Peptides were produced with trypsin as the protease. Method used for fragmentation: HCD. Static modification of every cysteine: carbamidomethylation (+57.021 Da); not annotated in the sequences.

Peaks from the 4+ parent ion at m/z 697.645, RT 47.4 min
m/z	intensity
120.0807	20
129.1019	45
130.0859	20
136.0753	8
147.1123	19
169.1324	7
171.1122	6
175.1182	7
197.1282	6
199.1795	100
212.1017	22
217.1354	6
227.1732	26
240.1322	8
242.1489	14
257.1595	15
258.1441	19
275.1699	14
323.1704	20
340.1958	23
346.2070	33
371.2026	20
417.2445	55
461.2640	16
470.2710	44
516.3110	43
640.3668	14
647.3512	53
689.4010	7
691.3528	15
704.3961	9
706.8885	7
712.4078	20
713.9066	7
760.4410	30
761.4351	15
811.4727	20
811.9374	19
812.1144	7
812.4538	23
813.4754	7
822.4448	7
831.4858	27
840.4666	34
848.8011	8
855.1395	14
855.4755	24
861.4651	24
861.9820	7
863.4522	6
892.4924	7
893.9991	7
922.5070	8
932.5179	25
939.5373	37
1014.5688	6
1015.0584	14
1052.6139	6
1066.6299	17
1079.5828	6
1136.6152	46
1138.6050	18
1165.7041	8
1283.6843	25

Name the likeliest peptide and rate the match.
ILQGGRVKVDVPNKFGFTALMVAAQK
Certainty: 99%

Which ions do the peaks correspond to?
  120.0807 F immonium
  129.1019 y1-H2O
  130.0859 y1-NH3
  147.1123 y1
  169.1324 VP-CO internal
  171.1122 VA internal
  197.1282 VP internal
  199.1795 a2
  212.1017 PN internal
  227.1732 b2
  242.1489 LQ internal
  257.1595 y2-H2O
  258.1441 y2-NH3
  275.1699 y2
  340.1958 PNK internal
  346.2070 y3
  417.2445 y4
  516.3110 y5
  647.3512 y6
  691.3528 PNKFGF internal
  760.4410 y7
  811.9374 y15^2
  861.4651 y16^2
  932.5179 y9
  1014.5688 b19^2
  1066.6299 b10
  1079.5828 y10
  1136.6152 y11
  1165.7041 b11
  1283.6843 y12

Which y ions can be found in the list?
y1, y2, y3, y4, y5, y6, y7, y9, y10, y11, y12, y15 and y16.